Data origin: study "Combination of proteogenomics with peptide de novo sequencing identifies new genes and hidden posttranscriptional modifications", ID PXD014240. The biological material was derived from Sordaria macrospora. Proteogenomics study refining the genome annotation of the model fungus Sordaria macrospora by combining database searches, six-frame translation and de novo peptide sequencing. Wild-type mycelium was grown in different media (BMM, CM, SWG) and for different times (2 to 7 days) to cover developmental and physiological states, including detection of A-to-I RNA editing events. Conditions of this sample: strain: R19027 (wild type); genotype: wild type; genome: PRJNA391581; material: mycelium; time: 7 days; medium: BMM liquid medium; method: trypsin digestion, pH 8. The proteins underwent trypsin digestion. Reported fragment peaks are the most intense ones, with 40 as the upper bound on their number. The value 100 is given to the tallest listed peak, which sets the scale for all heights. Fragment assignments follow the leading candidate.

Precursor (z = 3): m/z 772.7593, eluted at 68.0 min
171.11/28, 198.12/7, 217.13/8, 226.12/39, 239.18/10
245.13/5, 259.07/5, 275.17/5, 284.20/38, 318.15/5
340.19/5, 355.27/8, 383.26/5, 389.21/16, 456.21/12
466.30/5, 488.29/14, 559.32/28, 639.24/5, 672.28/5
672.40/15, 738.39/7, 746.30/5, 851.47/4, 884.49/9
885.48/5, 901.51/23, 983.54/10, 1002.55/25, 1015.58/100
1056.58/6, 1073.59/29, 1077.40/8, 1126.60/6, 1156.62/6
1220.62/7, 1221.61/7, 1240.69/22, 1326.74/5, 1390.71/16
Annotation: y3 +GAK 275.17 | y4 +N 389.21 | y5 +V 488.29 | y6 +A 559.32 | y7 +L 672.40 | y9 +QT 901.51 | y10 +T 1002.55 | y11 +A 1073.59 | y12 +M(+15.99) 1220.62 | b2 +VA 171.11 | b3 +L 284.20 | b4 +V 383.26 | b12 983.54 | y9-NH3 884.49 | y11-NH3 1056.58 | y14-CH4SO 1326.74 | b5-H2O 466.30 | a4 355.27 | internal GLM(+15.99) 318.15
Sequences that fit:
#1 VALVTGGGTGIGLM(+15.99)ATQTLAVNGAK, probability 99%
Molecular formula: C99H174N28O33S
Error: +1.8 ppm
Intensity explained: 50%
From protein: Uncharacterized protein (SMACR_06851, A0A8S8ZPC3)
Position in protein: 90-114
Species: Sordaria macrospora
Measured neutral mass: 2315.256 Da
Residues whose order the peaks leave open: V1-A2, T5-G12, Q17-T18, G23-K25